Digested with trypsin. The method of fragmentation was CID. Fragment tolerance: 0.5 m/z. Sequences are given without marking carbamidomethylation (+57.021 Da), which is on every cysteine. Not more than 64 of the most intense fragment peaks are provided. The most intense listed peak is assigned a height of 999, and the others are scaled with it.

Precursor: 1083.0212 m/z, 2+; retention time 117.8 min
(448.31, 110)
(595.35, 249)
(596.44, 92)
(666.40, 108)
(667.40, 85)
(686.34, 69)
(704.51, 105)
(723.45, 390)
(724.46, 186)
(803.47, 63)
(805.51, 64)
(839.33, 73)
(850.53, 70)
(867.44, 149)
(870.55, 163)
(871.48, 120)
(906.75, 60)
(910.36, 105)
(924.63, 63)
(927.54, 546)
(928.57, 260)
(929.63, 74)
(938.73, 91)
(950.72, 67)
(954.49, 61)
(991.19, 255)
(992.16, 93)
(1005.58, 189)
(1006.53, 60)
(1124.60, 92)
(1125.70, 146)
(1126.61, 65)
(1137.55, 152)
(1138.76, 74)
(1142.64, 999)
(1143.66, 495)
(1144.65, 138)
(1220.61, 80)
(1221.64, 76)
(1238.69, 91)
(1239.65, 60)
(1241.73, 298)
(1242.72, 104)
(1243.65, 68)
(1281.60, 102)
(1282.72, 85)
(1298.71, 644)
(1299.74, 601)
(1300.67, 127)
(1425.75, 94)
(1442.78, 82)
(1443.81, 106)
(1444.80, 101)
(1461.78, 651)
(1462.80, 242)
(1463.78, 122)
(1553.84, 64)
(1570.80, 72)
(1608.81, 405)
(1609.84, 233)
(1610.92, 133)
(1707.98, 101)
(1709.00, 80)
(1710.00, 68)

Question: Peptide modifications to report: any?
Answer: Yes: oxidation on M7.

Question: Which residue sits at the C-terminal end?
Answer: Arginine, i.e. R.

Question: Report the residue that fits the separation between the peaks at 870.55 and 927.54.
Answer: The spacing of 56.99 matches glycine (G), whose residue mass is 57.02.

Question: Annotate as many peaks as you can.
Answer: y4 at 448.31, y5 at 595.35, y6 at 666.40, y7 at 723.45, y8 at 870.55, y9 at 927.54, y11 at 1142.64, y12 at 1241.73, y13 at 1298.71, y14 at 1461.78, y15 at 1608.81, y16 at 1707.98, y19 2+ at 991.19, b7 at 704.51, b8 at 867.44, b9 at 924.63, b11 at 1137.55, b12 at 1238.69, b14 at 1442.78, b16 at 1570.80, y11-H2O at 1124.60, y13-NH3 at 1281.60, y14-H2O at 1443.81, y18-H2O 2+ at 938.73, b7-H2O at 686.34, b10-H2O at 1005.58, b12-H2O at 1220.61, b14-NH3 at 1425.75, b16-NH3 at 1553.84, a8 at 839.33, y5 iso1 at 596.44, y7 iso1 at 724.46, y9 iso1 at 928.57, y11 iso1 at 1143.66, b12 iso1 at 1239.65, y12 iso1 at 1242.72, y13-NH3 iso1 at 1282.72, y13 iso1 at 1299.74, y14-H2O iso1 at 1444.80, y14 iso1 at 1462.80, y15 iso1 at 1609.84, y16 iso1 at 1709.00

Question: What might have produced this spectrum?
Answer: IASGEVM[Oxidation]YGVNTGFGAFSSVR
ID confidence: very high, 98%
Alternatives: none close

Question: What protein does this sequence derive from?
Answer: Histidine ammonia-lyase (B9G79_05545, A0A1Z3N6K1, Bdellovibrio bacteriovorus), residues 45 to 65.